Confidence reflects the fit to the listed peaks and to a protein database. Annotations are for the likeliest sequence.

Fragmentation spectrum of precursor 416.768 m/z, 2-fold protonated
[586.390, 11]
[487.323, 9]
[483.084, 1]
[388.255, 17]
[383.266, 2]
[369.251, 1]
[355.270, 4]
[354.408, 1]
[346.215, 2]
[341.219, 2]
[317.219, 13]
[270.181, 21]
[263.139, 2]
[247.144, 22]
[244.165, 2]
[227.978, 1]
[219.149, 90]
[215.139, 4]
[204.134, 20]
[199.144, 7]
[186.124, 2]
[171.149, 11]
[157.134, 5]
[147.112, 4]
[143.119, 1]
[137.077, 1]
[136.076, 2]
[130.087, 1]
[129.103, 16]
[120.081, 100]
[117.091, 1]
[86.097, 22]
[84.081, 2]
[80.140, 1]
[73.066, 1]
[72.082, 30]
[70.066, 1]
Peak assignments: 147.11 is y1, 204.13 is y2, 317.22 is y3, 388.26 is y4, 487.32 is y5, 244.17 is y5^2, 586.39 is y6, 247.14 is b2, 346.22 is b3, 129.10 is y1-H2O, 130.09 is y1-NH3, 186.12 is y2-H2O, 219.15 is a2, 171.15 is VV-CO internal, 199.14 is VV internal, 270.18 is VVA internal, 341.22 is VAIG internal, 369.25 is VVVA internal, 383.27 is VVAI internal, 72.08 is immonium V, 84.08 is immonium K-NH3, 86.10 is immonium L/I, 120.08 is immonium F
Best candidate: FVVVAIGK (confident)
PTMs: none | Molecular formula: C41H69N9O9 | Explained intensity: 94% | Bond coverage: 6 of 7 | Observed mass: 831.521 Da

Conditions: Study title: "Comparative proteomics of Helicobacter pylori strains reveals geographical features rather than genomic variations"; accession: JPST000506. Conditions of this sample: organism: Helicobacter pylori. Cleavage enzyme: trypsin.